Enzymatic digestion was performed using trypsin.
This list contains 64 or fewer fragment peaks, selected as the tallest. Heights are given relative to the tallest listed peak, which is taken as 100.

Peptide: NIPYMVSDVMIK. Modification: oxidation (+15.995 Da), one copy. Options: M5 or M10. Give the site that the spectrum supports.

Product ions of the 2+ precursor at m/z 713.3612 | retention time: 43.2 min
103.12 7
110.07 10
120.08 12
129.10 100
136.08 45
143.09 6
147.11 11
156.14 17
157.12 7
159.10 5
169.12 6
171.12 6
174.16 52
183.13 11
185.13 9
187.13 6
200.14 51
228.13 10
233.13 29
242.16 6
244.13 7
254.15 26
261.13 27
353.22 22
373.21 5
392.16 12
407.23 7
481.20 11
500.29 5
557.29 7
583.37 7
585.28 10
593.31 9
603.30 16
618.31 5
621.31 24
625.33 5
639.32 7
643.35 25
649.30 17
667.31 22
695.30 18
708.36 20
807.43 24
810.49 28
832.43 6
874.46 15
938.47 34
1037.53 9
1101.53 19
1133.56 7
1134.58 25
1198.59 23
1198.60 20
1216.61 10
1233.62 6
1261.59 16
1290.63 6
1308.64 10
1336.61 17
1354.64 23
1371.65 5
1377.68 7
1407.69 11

It is on M10, making the peptide NIPYMVSDVM[Oxidation]IK. Take y(6) at 708.36 and y(7) at 807.43: this evidence fits M10 and not M5.

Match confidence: very high, 99%
Identified fragments: y(1) at 147.11, y(6) at 708.36, y(7) at 807.43, y(8) at 938.47, y(9) at 1101.53, y(10) at 1198.59, y(1)-H2O at 129.10, y(9)-CH4SO at 1037.53, y(10)-CH4SO at 1134.58, b(11)-H2O at 1261.59, a(2) at 200.14, int. PYM at 392.16, Y immonium at 136.08